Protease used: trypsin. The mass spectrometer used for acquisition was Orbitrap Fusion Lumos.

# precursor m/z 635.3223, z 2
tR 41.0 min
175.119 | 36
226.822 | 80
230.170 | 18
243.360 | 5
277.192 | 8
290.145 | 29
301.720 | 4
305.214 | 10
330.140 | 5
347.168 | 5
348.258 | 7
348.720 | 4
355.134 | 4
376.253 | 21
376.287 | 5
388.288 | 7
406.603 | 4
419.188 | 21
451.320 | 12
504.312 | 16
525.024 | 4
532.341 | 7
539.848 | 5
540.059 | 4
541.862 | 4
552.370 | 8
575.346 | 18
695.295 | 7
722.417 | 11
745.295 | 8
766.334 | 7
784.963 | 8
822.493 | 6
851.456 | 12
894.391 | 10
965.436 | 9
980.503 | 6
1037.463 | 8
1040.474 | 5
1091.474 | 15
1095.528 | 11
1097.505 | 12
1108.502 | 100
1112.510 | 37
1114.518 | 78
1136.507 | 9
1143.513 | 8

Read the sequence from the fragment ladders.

Precursor record: m/z 635.3223 | charge 2+ | neutral mass 1268.630 Da.

y series, read from the C-terminus, beginning at water plus a proton (19.018):
y1 175.119: +156.101 = R
y2 290.145: +115.026 = D
y3 419.188: +129.043 = a gap consistent with E
y5 695.295: +276.107 = a gap that may be E + F (this step gives no order)
y6 766.334: +71.039 = A
y7 894.391: +128.057 = Q
MH+ exceeds the last y ion by 375.25, corresponding to A with the terminal +304.21

The b ladder begins at 1.007 (a proton) and is read from the N-terminus:
b1 376.253: +375.246 = A with the terminal +304.21
b2 504.312: +128.059 = Q
b3 575.346: +71.034 = A
b4 722.417: +147.071 = F
b5 851.456: +129.039 = E
b6 980.503: +129.047 = a gap consistent with E
b7 1095.528: +115.025 = D
MH+ minus water minus the last b ion: 156.10 = R

What the steps support is [+304.2071]-AQAFE<gap 129.047>DR; they leave the rest open.

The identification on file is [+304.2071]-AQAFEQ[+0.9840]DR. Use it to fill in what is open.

129.047 Da is Q[+0.9840], whose residues add up to 129.043.
The peptide's calculated mass is 1268.632 Da.

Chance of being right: 0.99
Marked peaks: 175.119 y(1), 290.145 y(2), 305.214 tag ion, 347.168 QAF internal, 348.258 a(1), 376.253 b(1), 419.188 y(3), 504.312 b(2), 575.346 b(3), 695.295 y(5), 722.417 b(4), 766.334 y(6), 851.456 b(5), 894.391 y(7), 980.503 b(6), 1095.528 b(7)